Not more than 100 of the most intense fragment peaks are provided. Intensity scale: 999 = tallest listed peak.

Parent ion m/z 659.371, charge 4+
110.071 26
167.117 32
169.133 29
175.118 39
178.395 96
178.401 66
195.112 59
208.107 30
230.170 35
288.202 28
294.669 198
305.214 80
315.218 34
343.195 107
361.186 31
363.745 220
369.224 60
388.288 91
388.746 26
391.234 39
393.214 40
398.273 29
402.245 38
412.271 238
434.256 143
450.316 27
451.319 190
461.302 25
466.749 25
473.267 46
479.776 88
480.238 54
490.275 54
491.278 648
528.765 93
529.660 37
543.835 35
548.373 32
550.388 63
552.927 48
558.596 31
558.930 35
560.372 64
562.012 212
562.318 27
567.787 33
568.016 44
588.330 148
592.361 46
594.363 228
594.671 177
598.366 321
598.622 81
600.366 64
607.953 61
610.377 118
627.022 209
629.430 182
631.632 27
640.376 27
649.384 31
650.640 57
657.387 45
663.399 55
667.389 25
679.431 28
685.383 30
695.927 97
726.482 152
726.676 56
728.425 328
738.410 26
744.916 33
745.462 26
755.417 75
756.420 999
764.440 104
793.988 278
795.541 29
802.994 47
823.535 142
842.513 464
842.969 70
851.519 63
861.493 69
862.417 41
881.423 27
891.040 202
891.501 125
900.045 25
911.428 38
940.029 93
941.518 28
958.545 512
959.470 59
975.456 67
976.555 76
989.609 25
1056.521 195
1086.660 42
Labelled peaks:
- int PP-CO, 167.117
- y1, 175.118
- int PP, 195.112
- y2, 288.202
- tag ion, 305.214
- int PPPV, 391.234
- y3, 402.245
- b1, 434.256
- b2-H2O, 473.267
- y9-H3PO4++, 479.776
- y8++, 480.238
- b2, 491.278
- y9++, 528.765
- y12+++, 562.318
- b3, 588.330
- y13+++, 594.671
- y5, 598.366
- y14+++, 627.022
- int PVK(+304.21), 629.430
- a4, 657.387
- y6-H3PO4, 667.389
- b4, 685.383
- y10-H3PO4++, 695.927
- int PPVK(+304.21), 726.482
- a5, 728.425
- b5-H2O, 738.410
- y10++, 744.916
- y11-H3PO4++, 745.462
- b5, 756.420
- y7-H3PO4, 764.440
- y12-H3PO4++, 793.988
- int PPPVK(+304.21), 823.535
- y13-H3PO4++, 842.513
- y12++, 842.969
- y8-H3PO4, 861.493
- y7, 862.417
- y14-H3PO4++, 891.040
- y13++, 891.501
- y14++, 940.029
- y9-H3PO4, 958.545
- y8, 959.470
- y9, 1056.521
Interpretation: (+304.21)-EGPPAPPPVK(+304.21)PPPS(+79.97)PVNIR
ID confidence: 99%
Cleavages seen: 15 of 18 | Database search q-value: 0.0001 | Protein match: WAS/WASL-interacting protein family member 2 (WIPF2, Q8TF74) | Protein's organism: Homo sapiens

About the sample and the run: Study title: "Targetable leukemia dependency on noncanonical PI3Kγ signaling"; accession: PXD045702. The material is from Homo sapiens. Proteins were cut into peptides with trypsin. Recorded with HCD fragmentation (instrument: Orbitrap Fusion Lumos).